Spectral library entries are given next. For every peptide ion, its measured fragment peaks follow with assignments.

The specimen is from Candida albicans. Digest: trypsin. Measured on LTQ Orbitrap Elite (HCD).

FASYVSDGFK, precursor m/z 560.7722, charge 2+
101.072 4
104.054 14
110.072 4
120.082 100 F immonium
129.103 13 y1-H2O+
130.087 6 y1-NH3+
136.077 39 Y immonium
143.082 6
143.119 4
147.114 14 y1+
158.101 15
175.120 6
187.109 5 internal VS
191.087 4
191.119 32 a2+
203.122 36
218.151 6
219.114 17 b2+
221.130 4
223.109 9 internal SY-CO
231.117 6
251.104 8 internal SY
288.136 4 b3-H2O+
306.145 4 b3+
317.220 5
336.121 3
351.205 13 y3+
466.235 4 y4+
553.265 15 y5+
571.275 4
652.342 10
677.349 6
815.397 5 y7+
839.389 4
840.389 4
887.489 10
902.428 16 y8+
905.447 4
955.434 4
973.466 5 y9+
How sure: 99%

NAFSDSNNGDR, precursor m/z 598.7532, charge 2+
110.072 20
120.082 43 F immonium
129.103 14
130.087 9
138.907 13
140.903 11
141.066 9
147.114 10
158.093 39 a2+
175.120 19 y1+
186.088 16 b2+
189.088 9
196.865 19
198.863 17
254.825 24
256.822 27
258.819 10
306.767 13
308.764 17
316.101 10
373.211 12
434.182 100
445.172 9
451.233 9
471.193 19
536.232 12
552.261 18
569.266 9
574.245 9
600.782 58
662.289 18 y6+
761.325 8
769.349 61
777.308 9 y7+
845.373 49
864.355 30 y8+
865.342 16
869.405 12
1011.411 18 y9+
1050.463 8
How sure: 99%

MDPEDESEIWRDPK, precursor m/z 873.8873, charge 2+
110.072 7
129.103 21 y1-H2O+
147.114 20 y1+
175.120 15
185.166 6
199.109 9
199.182 7
212.105 6
226.156 12 y2-H2O+
227.104 9
228.135 6
244.167 100 y2+
247.076 6 b2+
342.131 15 internal DPE
540.195 7
647.284 6
648.289 6
649.284 13
666.365 9
701.380 10 y5+
719.332 6
720.324 10
750.855 33 y12++
795.405 10
814.464 6 y6+
833.406 6
842.406 29
876.447 9
932.466 21
1001.525 6
1030.532 11 y8+
1045.548 14
1100.580 16
1101.577 17
1144.619 6
1159.580 7 y9+
1257.544 35
1259.536 9
1274.619 12 y10+
1503.609 22 b12+
How sure: 99%